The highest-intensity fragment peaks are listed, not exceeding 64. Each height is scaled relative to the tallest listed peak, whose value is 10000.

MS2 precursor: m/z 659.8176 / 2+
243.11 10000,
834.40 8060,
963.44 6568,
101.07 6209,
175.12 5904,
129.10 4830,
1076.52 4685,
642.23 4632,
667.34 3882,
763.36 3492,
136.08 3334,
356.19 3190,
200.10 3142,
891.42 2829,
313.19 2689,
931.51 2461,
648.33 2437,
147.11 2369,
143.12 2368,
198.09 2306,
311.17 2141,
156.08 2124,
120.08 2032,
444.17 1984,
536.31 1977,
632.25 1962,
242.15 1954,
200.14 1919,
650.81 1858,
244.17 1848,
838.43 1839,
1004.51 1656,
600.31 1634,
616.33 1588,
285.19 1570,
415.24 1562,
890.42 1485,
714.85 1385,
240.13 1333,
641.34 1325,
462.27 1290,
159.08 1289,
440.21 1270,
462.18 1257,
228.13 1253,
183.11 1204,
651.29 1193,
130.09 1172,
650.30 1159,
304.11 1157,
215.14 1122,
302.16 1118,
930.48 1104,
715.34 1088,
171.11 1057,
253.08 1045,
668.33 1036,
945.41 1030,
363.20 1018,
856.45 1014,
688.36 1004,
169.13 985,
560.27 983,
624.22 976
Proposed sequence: [+57.0215]-ANLEADADVTSR
Match probability: 70%
Lower-ranked matches: other (confidence 30%)
Precursor neutral mass: 1317.621 Da
Matched peaks: 243.11 [b2]; 834.40 [y8]; 963.44 [y9]; 101.07 [a1]; 175.12 [y1]; 1076.52 [y10]; 763.36 [y7]; 356.19 [b3]; 648.33 [y6]; 650.81 [parent-H2O^2+]; 462.27 [y4]; 363.20 [y3]; 560.27 [y5-NH3]

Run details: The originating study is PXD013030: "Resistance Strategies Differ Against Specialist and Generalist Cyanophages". Sample details: organism: Synechococcus; treatment: cyanophage infection. The protease here was trypsin. Peptides were fragmented with HCD and the spectra were recorded on Q Exactive.